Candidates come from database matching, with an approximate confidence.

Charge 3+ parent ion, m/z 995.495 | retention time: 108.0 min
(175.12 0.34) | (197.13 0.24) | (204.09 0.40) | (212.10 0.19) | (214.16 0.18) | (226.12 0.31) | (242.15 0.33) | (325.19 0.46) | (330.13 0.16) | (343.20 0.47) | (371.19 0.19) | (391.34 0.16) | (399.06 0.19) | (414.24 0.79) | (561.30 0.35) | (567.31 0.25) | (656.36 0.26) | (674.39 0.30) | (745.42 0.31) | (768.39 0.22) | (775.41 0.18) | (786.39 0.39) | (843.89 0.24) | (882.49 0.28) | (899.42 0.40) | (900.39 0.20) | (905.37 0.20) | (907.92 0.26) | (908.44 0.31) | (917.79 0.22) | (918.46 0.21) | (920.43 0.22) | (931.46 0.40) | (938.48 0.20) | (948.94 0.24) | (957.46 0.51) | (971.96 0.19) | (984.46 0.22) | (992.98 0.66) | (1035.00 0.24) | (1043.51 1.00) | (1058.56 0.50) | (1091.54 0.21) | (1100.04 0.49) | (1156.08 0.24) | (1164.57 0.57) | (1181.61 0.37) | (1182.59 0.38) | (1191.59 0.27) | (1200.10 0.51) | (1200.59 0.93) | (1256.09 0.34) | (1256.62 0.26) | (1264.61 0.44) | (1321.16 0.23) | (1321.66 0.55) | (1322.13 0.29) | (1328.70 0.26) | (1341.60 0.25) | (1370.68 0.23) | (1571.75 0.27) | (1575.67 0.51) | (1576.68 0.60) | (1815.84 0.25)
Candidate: LTQLEAELTAVQDENFNANHALSGLER picked at isotope +1 (very likely)
Calculated monoisotopic mass: 2982.4683 Da
Intensity explained: 65%
Species: Mus musculus
Residues the ladder does not order: L1-Q3, E14-N15, N17-N19, S23-E26
Ions assigned:
y1: 175.12
y5: 561.30
y6: 674.39
y7: 745.42
y8: 882.49
y11: 1181.61
y12: 1328.70
y14: 1571.75
y14^2+: 786.39
y15^2+: 843.89
y16^2+: 907.92
y17^2+: 957.46
y18^2+: 992.98
y19^2+: 1043.51
y20^2+: 1100.04
y21^2+: 1164.57
y22^2+: 1200.10
y23^2+: 1264.61
y24^2+: 1321.16
b3: 343.20
b6: 656.36
y16-NH3^2+: 899.42
y17-NH3^2+: 948.94
y18-NH3^2+: 984.46
y19-NH3^2+: 1035.00
y20-NH3^2+: 1091.54
y22-NH3^2+: 1191.59
y23-NH3^2+: 1256.09
b2-H2O: 197.13
b3-H2O: 325.19
b5-H2O: 567.31
b7-NH3: 768.39
int. QL-CO: 214.16
int. QL: 242.15
int. EAE: 330.13
int. QLE: 371.19
y16^2+ isotope: 908.44
y22^2+ isotope: 1200.59
y24^2+ isotope: 1321.66

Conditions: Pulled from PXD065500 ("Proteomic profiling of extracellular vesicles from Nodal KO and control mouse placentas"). The sample was prepared from Mus musculus. Experimental condition: material: placental extracellular vesicles; time: embryonic day 10.5; extract: size exclusion chromatography EVs, gel band. Protease for the digest: trypsin. The instrument was Orbitrap Fusion.